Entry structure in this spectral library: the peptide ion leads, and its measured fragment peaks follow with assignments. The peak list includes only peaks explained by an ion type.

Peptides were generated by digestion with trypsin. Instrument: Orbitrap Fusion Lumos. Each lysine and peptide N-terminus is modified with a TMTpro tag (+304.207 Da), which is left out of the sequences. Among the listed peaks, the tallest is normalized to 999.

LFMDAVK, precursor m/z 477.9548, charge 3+
120.080 = 57 <immonium F>
305.214 = 73 <tag ion>
390.303 = 98 <a_1>
394.141 = 36 <FMD internal>
418.298 = 419 <b_1>
451.319 = 999 <y_1>
537.371 = 76 <a_2>
550.388 = 314 <y_2>
565.366 = 619 <b_2>
621.425 = 89 <y_3>
696.409 = 96 <b_3>
736.447 = 42 <y_4>
811.433 = 675 <b_4>
854.478 = 37 <a_5>
882.469 = 163 <b_5>
Reliability: secure, 99%

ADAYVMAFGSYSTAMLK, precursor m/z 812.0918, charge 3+
120.080 = 153 <immonium F>
136.075 = 155 <immonium Y>
451.319 = 630 <y_1>
562.314 = 230 <b_3>
564.401 = 468 <y_2>
695.440 = 421 <y_3>
725.378 = 735 <b_4>
766.480 = 220 <y_4>
824.444 = 999 <b_5>
954.562 = 184 <y_6>
955.484 = 310 <b_6>
1026.527 = 504 <b_7>
1173.598 = 104 <b_8>
1408.759 = 96 <y_10>
Reliability: secure, 99%

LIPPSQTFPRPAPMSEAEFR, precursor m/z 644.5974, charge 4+
120.080 = 139 <immonium F>
282.144 = 46 <PPS internal>
305.214 = 79 <tag ion>
322.186 = 145 <y_2>
390.303 = 130 <a_1>
418.297 = 738 <b_1>
503.387 = 65 <a_2>
522.266 = 71 <y_4>
531.381 = 999 <b_2>
694.341 = 161 <y_12++>
738.340 = 92 <y_6>
767.876 = 64 <y_13++>
768.376 = 74 <y_13++ iso1>
818.398 = 184 <y_14++>
925.942 = 200 <y_16++>
965.464 = 135 <y_17-H2O++>
974.470 = 377 <y_17++>
1014.487 = 44 <y_18-NH3++>
1022.999 = 40 <y_18++>
1134.518 = 99 <y_10>
Reliability: secure, 99%

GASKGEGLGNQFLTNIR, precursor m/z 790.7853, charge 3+
175.118 = 536 <y_1>
288.203 = 199 <y_2>
305.215 = 237 <tag ion>
362.235 = 350 <b_1>
385.219 = 176 <y_3-NH3>
433.272 = 355 <b_2>
476.807 = 292 <b_4++>
503.291 = 397 <y_4>
569.839 = 538 <b_6++>
598.346 = 524 <b_7++>
616.375 = 405 <y_5>
654.894 = 454 <b_8++>
683.401 = 200 <b_9++>
740.420 = 423 <b_10++>
763.440 = 497 <y_6>
784.781 = 331 <prec-H2O+++>
785.112 = 904 <prec-NH3+++>
804.454 = 767 <b_11++>
877.986 = 450 <b_12++>
891.504 = 344 <y_7>
934.535 = 194 <b_13++>
935.028 = 280 <b_13++ iso1>
969.538 = 169 <y_15++>
970.042 = 345 <y_15++ iso1>
1005.552 = 545 <y_8>
1062.569 = 803 <y_9>
1232.669 = 999 <y_11>
1418.733 = 624 <y_13>
Reliability: secure, 99%

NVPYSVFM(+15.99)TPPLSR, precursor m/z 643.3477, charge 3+
285.175 = 85 <y_5++>
305.216 = 117 <tag ion>
419.257 = 289 <b_1>
472.289 = 211 <y_4>
490.333 = 137 <a_2>
518.326 = 999 <b_2>
552.315 = 105 <y_5-NH3>
569.341 = 544 <y_5>
670.386 = 248 <y_6>
753.429 = 214 <y_7-CH4SO>
778.447 = 161 <b_4>
817.426 = 119 <y_7>
847.470 = 214 <b_5-H2O>
865.480 = 182 <b_5>
900.496 = 238 <y_8-CH4SO>
Reliability: secure, 99%